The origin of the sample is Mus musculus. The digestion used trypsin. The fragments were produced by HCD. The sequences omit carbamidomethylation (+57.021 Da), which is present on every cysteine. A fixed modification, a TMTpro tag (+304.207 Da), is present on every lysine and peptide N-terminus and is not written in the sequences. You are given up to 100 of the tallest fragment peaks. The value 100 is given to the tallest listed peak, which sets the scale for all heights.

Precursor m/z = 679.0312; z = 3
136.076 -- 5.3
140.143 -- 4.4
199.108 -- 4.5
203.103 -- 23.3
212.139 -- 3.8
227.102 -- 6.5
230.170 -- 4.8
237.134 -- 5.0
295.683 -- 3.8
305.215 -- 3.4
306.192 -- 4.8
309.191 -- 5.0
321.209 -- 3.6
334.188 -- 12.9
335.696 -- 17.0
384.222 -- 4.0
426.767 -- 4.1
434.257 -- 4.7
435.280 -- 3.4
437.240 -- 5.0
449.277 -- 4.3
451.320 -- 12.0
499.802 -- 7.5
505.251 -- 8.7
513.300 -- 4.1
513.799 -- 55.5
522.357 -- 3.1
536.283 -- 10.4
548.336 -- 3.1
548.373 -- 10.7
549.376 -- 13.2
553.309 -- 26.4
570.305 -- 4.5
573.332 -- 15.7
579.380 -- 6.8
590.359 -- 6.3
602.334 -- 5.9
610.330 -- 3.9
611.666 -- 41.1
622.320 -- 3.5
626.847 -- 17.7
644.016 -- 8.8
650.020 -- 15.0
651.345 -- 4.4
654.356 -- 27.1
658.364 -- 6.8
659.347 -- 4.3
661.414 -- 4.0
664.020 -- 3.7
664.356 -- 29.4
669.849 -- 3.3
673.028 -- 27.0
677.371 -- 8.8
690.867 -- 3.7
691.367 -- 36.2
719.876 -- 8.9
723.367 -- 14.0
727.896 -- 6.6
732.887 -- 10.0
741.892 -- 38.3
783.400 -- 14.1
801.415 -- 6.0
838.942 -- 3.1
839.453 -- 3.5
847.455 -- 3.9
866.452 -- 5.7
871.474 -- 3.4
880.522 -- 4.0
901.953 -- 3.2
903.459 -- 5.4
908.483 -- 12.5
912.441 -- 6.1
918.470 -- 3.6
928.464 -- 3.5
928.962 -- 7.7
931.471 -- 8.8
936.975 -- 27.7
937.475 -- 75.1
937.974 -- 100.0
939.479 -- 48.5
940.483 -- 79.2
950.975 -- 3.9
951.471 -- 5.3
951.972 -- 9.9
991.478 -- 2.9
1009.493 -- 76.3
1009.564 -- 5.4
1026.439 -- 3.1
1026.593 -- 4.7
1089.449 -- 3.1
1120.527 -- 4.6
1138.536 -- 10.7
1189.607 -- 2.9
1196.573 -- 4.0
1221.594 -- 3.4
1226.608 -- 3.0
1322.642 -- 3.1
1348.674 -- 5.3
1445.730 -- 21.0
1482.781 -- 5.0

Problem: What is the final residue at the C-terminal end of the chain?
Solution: Serine, i.e. S.

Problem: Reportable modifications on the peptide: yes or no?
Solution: No, none to report.

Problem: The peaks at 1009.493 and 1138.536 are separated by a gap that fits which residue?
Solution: That is a gap of 129.043, so it matches glutamate (E) (residue mass 129.043).

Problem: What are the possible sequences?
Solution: ERPPIEPEETPPRPS
Assignment confidence: 99%
Alternative assignments: none in contention

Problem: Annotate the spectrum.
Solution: 199.108 (int(TP)); 203.103 (y2); 227.102 (int(EP)); 295.683 (b2++); 305.215 (tag ion); 335.696 (b3-NH3++); 384.222 (b4-NH3++); 434.257 (b1); 437.240 (int(PPIE)); 449.277 (b5++); 505.251 (y9++); 513.799 (b6++); 536.283 (y5-NH3); 553.309 (y5); 573.332 (b2-NH3); 590.359 (b2); 626.847 (b8++); 654.356 (y6); 673.028 (precursor-H2O+++); 691.367 (b9++); 723.367 (y13++); 732.887 (b10-H2O++); 741.892 (b10++); 783.400 (y7); 801.415 (y14++); 838.942 (b12++); 880.522 (b5-NH3); 908.483 (b13-NH3++); 912.441 (y8); 991.478 (y9-H2O); 1009.493 (y9); 1009.564 (b6-NH3); 1026.593 (b6); 1120.527 (y10-H2O); 1138.536 (y10); 1348.674 (y12); 1445.730 (y13); 1482.781 (b10)